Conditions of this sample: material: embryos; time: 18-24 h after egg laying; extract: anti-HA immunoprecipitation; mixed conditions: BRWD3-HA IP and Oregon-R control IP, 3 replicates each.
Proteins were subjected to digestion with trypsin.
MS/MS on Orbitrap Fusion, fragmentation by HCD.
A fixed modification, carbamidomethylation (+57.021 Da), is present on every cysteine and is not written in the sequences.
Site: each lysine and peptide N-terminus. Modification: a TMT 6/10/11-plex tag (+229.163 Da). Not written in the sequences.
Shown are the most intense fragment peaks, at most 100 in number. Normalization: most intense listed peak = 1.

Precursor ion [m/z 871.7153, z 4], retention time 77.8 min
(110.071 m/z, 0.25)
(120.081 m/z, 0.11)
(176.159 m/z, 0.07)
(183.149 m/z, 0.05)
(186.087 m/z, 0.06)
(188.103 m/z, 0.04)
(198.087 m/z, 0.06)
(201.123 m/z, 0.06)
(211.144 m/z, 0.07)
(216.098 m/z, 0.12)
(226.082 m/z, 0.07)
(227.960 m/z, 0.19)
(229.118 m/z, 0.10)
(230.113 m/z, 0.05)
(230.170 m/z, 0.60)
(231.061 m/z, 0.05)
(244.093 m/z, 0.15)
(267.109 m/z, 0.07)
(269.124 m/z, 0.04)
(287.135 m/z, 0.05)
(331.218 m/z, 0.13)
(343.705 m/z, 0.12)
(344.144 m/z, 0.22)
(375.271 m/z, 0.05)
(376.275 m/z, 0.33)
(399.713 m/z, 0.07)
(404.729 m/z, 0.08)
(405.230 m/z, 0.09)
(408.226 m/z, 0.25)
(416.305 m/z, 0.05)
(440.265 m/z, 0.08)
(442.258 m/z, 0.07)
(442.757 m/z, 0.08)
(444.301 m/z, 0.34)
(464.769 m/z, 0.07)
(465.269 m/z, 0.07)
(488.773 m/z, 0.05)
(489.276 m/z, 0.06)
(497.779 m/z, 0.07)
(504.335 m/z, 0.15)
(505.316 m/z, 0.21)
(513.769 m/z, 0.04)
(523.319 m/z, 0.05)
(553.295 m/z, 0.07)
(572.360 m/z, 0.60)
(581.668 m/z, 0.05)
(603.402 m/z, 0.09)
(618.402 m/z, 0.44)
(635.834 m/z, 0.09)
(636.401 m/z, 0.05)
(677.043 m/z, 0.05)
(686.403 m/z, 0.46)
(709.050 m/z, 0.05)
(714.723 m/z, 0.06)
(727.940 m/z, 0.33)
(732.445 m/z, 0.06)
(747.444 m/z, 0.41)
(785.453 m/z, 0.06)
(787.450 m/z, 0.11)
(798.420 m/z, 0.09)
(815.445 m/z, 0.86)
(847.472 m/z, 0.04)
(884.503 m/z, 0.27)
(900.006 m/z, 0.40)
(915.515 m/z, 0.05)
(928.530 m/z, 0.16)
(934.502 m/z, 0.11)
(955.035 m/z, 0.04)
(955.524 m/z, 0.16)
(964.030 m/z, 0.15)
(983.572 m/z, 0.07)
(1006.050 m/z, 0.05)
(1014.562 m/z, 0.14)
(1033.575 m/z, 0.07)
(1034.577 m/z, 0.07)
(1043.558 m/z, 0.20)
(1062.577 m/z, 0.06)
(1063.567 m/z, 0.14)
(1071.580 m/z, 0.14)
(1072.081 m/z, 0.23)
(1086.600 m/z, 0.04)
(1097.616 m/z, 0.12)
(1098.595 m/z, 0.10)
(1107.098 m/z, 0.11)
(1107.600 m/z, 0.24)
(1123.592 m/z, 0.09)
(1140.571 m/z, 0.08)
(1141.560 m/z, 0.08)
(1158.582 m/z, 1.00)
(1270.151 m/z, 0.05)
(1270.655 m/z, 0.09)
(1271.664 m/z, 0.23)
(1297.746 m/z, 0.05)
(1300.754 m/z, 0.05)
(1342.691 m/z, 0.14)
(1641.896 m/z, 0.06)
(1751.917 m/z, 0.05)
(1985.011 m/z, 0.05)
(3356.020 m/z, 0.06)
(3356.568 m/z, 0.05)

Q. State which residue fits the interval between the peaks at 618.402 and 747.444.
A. It works out to 129.042, which fits glutamate (E) (residue mass 129.043).

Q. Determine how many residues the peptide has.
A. Residues: 25.

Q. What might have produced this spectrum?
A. TLQNELDDLANTQGTADKNVHELEK, probability 0.99

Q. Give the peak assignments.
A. 110.071: imm. H | 186.087: AN internal | 188.103: NT-CO internal | 198.087: NT-H2O internal | 201.123: LD-CO internal | 216.098: NT internal | 226.082: NE-H2O internal | 229.118: LD internal | 230.113: TQ internal | 230.170: intact tag | 231.061: DD internal | 244.093: NE internal | 267.109: HE internal | 269.124: ANT-H2O internal | 287.135: ANT internal | 331.218: b1 | 344.144: LDD internal | 376.275: y1 | 416.305: a2 | 442.757: y5++ | 444.301: b2 | 505.316: y2 | 572.360: b3 | 618.402: y3 | 686.403: b4 | 714.723: y15+++ | 727.940: y8++ | 747.444: y4 | 785.453: y9++ | 787.450: a5 | 798.420: b5-NH3 | 815.445: b5 | 884.503: y5 | 900.006: y12++ | 928.530: b6 | 955.035: y13-H2O++ | 955.524: y13-NH3++ | 964.030: y13++ | 983.572: y6 | 1006.050: y14-NH3++ | 1014.562: y14++ | 1043.558: b7 | 1062.577: y15-H2O++ | 1071.580: y15++ | 1072.081: y15++ 13C | 1097.616: y7 | 1098.595: y16-NH3++ | 1107.098: y16++ | 1107.600: y16++ 13C | 1140.571: b8-H2O | 1141.560: b8-NH3 | 1158.582: b8 | 1270.151: y19-NH3++ | 1270.655: y19-NH3++ 13C | 1271.664: b9

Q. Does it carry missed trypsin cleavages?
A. Uncut after K18; total 1.

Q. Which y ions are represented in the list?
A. y1, y2, y3, y4, y5, y6, y7, y8, y9, y12, y13, y14, y15 and y16.

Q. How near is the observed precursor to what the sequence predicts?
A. -4.0 ppm, based on a calculated m/z of 871.7188.